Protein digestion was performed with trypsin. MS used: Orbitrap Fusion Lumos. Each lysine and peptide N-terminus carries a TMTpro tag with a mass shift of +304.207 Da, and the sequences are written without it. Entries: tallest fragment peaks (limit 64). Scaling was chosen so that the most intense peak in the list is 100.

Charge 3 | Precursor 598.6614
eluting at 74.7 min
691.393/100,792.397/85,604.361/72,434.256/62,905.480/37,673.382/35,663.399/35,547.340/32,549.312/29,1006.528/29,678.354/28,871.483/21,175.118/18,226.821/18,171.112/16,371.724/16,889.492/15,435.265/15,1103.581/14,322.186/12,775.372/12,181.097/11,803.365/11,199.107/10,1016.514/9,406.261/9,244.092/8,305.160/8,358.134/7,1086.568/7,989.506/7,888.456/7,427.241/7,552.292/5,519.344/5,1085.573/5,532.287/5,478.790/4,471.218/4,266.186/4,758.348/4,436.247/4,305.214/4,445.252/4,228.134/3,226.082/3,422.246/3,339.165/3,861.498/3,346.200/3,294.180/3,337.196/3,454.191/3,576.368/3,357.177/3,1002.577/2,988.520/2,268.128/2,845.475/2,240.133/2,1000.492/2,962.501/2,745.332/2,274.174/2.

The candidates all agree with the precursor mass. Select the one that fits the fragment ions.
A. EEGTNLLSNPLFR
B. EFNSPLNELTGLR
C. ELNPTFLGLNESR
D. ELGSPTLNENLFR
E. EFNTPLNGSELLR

D, sequence ELGSPTLNENLFR. Matched b and y fragment ions: 4 for A, 2 for B, 3 for C, 16 for D and 2 for E.

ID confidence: almost certain, 99%
Fragment matches: 171.112 = internal LG, 175.118 = y1+, 181.097 = internal PT-H2O, 199.107 = internal PT, 226.082 = internal NE-H2O, 228.134 = internal LN, 244.092 = internal NE, 305.160 = y2-NH3+, 305.214 = intact tag, 322.186 = y2+, 339.165 = internal LNE-H2O, 357.177 = internal LNE, 358.134 = internal NEN, 406.261 = a1+, 434.256 = b1+, 435.265 = y3+, 471.218 = internal LNEN, 519.344 = a2+, 532.287 = y4-NH3+, 547.340 = b2+, 549.312 = y4+, 552.292 = y9++, 576.368 = a3+, 604.361 = b3+, 663.399 = a4+, 673.382 = b4-H2O+, 678.354 = y5+, 691.393 = b4+, 775.372 = y6-NH3+, 792.397 = y6+, 861.498 = a6+, 871.483 = b6-H2O+, 888.456 = y7-NH3+, 889.492 = b6+, 905.480 = y7+, 988.520 = y8-H2O+, 989.506 = y8-NH3+, 1002.577 = b7+, 1006.528 = y8+, 1085.573 = y9-H2O+, 1103.581 = y9+